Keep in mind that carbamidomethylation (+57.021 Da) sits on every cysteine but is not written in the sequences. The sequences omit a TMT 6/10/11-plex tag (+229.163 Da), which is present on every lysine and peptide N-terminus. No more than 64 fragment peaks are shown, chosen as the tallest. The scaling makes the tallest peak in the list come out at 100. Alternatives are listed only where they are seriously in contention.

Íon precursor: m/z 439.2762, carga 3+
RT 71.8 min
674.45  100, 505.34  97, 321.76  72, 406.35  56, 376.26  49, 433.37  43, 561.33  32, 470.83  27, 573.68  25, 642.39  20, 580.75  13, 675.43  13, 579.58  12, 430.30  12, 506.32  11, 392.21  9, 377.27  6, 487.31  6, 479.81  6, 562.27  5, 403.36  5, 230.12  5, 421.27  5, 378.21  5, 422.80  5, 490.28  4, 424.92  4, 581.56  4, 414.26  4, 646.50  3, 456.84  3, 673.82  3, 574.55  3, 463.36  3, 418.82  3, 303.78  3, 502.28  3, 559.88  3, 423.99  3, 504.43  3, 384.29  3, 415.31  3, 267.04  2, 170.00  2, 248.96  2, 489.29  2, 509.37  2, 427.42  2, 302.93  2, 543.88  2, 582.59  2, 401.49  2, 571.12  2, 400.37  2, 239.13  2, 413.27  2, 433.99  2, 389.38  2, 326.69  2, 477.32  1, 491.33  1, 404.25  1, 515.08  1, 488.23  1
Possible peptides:
1. LAFLHEK	50%
2. FLALHEK	40%
Different peptides fit this precursor.
Annotated peaks (top candidate):
mz,ion
376.26,y(1)
505.34,y(2)
642.39,y(3)
321.76,y(3)++
414.26,b(2)
561.33,b(3)
674.45,b(4)
406.35,b(5)++
470.83,b(6)++
433.37,precursor-H2O+++
377.27,y(1) M+1
506.32,y(2) M+1
562.27,b(3) M+1
675.43,b(4) M+1

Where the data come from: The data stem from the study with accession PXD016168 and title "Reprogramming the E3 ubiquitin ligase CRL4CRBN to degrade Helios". Sample species: Homo sapiens. The protease used was trypsin. MS2 spectra: CID, acquired on Orbitrap Fusion Lumos. Fragments were measured at unit resolution, so match them within 0.5 m/z.